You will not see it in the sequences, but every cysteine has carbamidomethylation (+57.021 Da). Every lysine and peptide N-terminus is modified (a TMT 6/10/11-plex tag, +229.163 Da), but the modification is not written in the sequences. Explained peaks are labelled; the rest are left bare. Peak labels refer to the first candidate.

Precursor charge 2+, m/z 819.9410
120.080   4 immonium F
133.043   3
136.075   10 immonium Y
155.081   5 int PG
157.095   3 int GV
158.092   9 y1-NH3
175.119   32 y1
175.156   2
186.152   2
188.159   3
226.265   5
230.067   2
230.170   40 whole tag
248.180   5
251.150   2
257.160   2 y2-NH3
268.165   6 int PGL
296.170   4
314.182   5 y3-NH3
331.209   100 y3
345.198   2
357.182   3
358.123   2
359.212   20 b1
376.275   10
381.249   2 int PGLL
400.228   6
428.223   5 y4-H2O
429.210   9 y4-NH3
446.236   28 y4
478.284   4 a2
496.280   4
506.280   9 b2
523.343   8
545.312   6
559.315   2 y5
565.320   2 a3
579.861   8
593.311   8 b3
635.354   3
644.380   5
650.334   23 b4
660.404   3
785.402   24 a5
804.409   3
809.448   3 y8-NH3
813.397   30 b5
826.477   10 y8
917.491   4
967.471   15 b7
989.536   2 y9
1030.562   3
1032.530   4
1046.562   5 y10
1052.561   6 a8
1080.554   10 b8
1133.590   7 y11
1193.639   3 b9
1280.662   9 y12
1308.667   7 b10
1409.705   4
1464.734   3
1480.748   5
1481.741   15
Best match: EFSGYPGLLN[Deamidated]GVR [99%]
Elemental formula: C72[13C]4H116N17[15N]O22
Calculated monoisotopic mass: 1637.8616 Da
Mass error: +3.6 ppm
Intensity explained: 78%
Protein's organism: Homo sapiens
Order not shown by the fragments: P6-G7, G11-V12

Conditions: Sampled organism(s): Homo sapiens. The sample: strain: SaOS-2; material: osteosarcoma cells; tmt mix: MST4 overexpression and empty vector control, three replicates each. The digest was prepared with trypsin. MS2 spectra: HCD, acquired on Orbitrap Fusion.